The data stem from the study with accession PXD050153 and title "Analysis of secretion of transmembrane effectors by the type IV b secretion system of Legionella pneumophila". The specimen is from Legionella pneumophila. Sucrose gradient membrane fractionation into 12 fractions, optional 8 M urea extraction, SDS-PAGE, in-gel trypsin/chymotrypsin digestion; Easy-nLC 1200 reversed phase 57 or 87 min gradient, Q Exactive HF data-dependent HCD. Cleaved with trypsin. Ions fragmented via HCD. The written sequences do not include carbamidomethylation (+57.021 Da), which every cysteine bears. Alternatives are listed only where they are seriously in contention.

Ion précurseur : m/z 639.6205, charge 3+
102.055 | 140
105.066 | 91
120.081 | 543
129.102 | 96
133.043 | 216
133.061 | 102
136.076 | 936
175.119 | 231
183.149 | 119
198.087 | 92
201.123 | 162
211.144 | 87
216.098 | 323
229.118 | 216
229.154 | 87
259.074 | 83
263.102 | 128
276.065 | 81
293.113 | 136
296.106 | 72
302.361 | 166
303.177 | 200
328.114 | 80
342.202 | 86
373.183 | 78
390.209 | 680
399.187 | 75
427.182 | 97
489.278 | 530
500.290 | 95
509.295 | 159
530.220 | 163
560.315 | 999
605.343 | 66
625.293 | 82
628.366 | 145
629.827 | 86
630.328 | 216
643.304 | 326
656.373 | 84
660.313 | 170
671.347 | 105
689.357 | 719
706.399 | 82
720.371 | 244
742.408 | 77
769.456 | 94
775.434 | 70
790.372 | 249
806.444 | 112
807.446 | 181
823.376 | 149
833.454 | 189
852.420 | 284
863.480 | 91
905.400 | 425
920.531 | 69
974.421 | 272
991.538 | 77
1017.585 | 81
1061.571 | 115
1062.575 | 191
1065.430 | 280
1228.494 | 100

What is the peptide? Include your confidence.
1. EREDLFDCYEAVSGAR [0.99]

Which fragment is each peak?
175.119 -> y1, 303.177 -> y3, 390.209 -> y4, 489.278 -> y5, 560.315 -> y6, 689.357 -> y7, 852.420 -> y8, 530.220 -> b4, 643.304 -> b5, 790.372 -> b6, 905.400 -> b7, 1065.430 -> b8, 1228.494 -> b9, 373.183 -> y4-NH3, 671.347 -> y7-H2O, 625.293 -> b5-H2O, 102.055 -> a1, 198.087 -> SGA-H2O internal, 201.123 -> DL-CO internal, 216.098 -> SGA internal, 229.118 -> DL internal, 263.102 -> FD internal, 276.065 -> DC internal, 293.113 -> YE internal, 120.081 -> Imm-F, 133.043 -> Imm-C(cam), 136.076 -> Imm-Y

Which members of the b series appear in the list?
b4, b5, b6, b7, b8 and b9.

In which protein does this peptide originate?
NADH-quinone oxidoreductase subunit D (nuoD, Q5ZRU1), residues 133 to 148.

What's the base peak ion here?
m/z 560.315 is assigned as y6, that is, the last 6 residues (AVSGAR), charge 1+.